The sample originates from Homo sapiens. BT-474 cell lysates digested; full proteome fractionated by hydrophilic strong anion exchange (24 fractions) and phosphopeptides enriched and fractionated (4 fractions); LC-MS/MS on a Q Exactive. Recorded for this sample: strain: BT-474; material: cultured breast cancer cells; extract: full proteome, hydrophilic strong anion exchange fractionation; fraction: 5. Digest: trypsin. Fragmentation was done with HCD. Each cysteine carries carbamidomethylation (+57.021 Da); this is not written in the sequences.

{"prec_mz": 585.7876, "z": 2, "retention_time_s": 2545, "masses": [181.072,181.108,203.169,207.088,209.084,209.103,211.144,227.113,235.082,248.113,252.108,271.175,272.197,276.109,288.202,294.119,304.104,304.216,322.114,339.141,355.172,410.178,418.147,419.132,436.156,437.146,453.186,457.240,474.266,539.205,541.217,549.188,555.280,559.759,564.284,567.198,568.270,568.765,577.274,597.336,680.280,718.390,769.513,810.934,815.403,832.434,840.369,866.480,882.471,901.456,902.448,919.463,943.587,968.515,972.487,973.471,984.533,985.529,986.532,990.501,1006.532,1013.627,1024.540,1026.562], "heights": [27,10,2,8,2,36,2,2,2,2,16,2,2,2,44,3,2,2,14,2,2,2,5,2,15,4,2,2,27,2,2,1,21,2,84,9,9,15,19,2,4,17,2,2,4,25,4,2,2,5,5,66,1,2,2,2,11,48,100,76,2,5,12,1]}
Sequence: [Carbamyl]-HASNMLGELR
Confidence in the match: 0.99
Modifications: carbamylation on the N-terminus
Chemical formula: C47H79N17O16S
Calculated monoisotopic mass: 1169.5611 Da
Precursor error: -0.4 ppm
Intensity explained: 45%
Taxon: Homo sapiens
Observed mass: 1169.561 Da
Stretches of unproven order: M5-L6, G7-E8, L9-R10
Peak identities: 288.202 y2, 474.266 y4, 718.390 y6, 832.434 y7, 919.463 y8, 990.501 y9, 181.072 b1, 252.108 b2, 339.141 b3, 453.186 b4, 271.175 y2-NH3, 457.240 y4-NH3, 815.403 y7-NH3, 901.456 y8-H2O, 972.487 y9-H2O, 973.471 y9-NH3, 436.156 b4-NH3, 567.198 b5-NH3, 680.280 b6-NH3, 577.274 precursor-NH3²⁺